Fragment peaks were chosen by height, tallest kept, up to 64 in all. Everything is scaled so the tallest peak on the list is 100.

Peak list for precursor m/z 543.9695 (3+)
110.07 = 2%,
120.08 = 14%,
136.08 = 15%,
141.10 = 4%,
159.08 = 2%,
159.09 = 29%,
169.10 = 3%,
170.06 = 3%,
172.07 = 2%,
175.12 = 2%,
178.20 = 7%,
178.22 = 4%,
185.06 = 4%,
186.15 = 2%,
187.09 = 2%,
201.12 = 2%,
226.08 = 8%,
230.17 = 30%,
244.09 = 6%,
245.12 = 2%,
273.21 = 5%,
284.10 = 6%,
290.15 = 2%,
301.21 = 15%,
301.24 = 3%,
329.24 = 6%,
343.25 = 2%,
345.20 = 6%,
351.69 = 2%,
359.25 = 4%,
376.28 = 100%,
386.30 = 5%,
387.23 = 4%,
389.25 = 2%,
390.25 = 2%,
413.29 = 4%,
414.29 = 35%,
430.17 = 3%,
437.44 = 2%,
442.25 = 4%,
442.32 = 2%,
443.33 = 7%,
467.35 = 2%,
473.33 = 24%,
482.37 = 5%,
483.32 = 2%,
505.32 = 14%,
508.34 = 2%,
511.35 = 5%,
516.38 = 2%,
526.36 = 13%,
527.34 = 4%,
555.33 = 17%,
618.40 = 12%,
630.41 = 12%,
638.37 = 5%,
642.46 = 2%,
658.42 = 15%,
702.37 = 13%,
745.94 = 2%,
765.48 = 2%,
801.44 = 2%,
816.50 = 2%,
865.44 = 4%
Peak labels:
120.08 → immonium F
136.08 → immonium Y
230.17 → whole tag
345.20 → b1
359.25 → y1-NH3
376.28 → y1
442.25 → b2
505.32 → y2
527.34 → a3
555.33 → b3
618.40 → y3
638.37 → b4-CH4SO
702.37 → b4
765.48 → y4
865.44 → b5
Putative peptide: [TMT6plex]-DPLM[Oxidation]YFIEK[TMT6plex]
Posterior probability: 0.99
Other candidates: none
Modified residues: a TMT 6/10/11-plex tag on the N-terminus, oxidation on M4 and a TMT 6/10/11-plex tag on K9
Elemental formula: C71[13C]8H122N12[15N]2O20S
Theoretical neutral mass: 1628.8890 Da
Share of listed intensity explained: 47%
Bonds covered: 8 of 8
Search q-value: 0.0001
Observed mass: 1628.887 Da
Residues whose order the peaks leave open: none

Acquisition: Sample species: Mus musculus. Digested with trypsin. MS2 spectra: HCD, acquired on LTQ Orbitrap Elite.